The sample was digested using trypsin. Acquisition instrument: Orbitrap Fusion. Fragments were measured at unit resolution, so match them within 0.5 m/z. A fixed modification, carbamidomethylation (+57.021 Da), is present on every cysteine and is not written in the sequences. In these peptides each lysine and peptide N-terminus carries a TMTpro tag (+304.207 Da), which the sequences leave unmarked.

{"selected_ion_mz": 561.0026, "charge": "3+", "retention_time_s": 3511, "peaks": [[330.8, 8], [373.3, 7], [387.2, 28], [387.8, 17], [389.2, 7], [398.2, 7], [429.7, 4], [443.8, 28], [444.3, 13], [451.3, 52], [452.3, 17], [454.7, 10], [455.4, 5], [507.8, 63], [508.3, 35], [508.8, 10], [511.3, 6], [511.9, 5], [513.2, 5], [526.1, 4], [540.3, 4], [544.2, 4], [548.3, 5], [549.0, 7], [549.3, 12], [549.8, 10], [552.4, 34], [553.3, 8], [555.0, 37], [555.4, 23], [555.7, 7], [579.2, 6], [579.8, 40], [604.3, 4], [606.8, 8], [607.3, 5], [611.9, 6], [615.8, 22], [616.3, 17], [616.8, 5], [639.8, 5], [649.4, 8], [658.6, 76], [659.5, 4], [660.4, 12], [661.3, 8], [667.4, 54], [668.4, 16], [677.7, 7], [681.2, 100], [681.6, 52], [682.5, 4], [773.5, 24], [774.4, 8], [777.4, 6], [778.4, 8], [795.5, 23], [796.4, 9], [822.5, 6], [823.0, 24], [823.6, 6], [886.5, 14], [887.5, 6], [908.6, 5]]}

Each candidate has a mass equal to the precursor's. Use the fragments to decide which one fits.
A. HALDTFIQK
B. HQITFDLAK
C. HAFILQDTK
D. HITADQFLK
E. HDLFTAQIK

It is C, HAFILQDTK. b and y ions matched: 4 for A, 2 for B, 17 for C, 4 for D and 2 for E.

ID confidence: very strong, 99%
What each peak is: [(507.8, "b6²⁺"), (667.4, "y3"), (451.3, "y1"), (555.0, "prec-H2O³⁺"), (552.4, "y2"), (387.2, "b4²⁺"), (443.8, "b5²⁺"), (773.5, "b4"), (795.5, "y4"), (615.8, "b8²⁺"), (452.3, "y1+i"), (668.4, "y3+i"), (886.5, "b5"), (660.4, "b3"), (454.7, "y5²⁺"), (796.4, "y4+i"), (774.4, "b4+i"), (649.4, "y3-H2O"), (606.8, "b8-H2O²⁺"), (553.3, "y2+i"), (398.2, "y4²⁺"), (777.4, "y4-H2O"), (511.3, "y6²⁺"), (887.5, "b5+i"), (513.2, "b2"), (908.6, "y5")]